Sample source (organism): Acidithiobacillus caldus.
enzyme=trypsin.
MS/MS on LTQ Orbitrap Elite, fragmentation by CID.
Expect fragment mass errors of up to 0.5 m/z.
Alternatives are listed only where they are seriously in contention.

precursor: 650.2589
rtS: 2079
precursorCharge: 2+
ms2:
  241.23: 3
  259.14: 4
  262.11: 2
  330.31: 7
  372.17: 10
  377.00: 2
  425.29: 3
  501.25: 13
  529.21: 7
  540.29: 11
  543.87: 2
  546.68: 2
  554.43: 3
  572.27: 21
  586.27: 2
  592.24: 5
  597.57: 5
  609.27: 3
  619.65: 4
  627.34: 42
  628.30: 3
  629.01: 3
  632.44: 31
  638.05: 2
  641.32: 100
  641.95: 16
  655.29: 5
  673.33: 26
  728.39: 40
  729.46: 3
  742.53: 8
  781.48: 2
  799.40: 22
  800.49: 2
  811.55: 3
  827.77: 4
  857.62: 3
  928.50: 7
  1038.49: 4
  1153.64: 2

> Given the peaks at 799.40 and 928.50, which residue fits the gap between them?
Between the peaks lies a gap of 129.10, matching glutamate (E), for which the residue mass is 129.04.

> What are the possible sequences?
(pyro)-QMEEATSDYDK 99%

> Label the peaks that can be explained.
y_2 at 262.11, y_3 at 425.29, y_4 at 540.29, y_5 at 627.34, y_6 at 728.39, y_7 at 799.40, y_8 at 928.50, y_9^2+ at 529.21, b_3 at 372.17, b_4 at 501.25, b_5 at 572.27, b_6 at 673.33, b_9 at 1038.49, y_5-18 at 609.27, y_7-18 at 781.48, b_6-18 at 655.29, precursor-18^2+ at 641.32, y_5 isotope at 628.30, y_6 isotope at 729.46, y_7 isotope at 800.49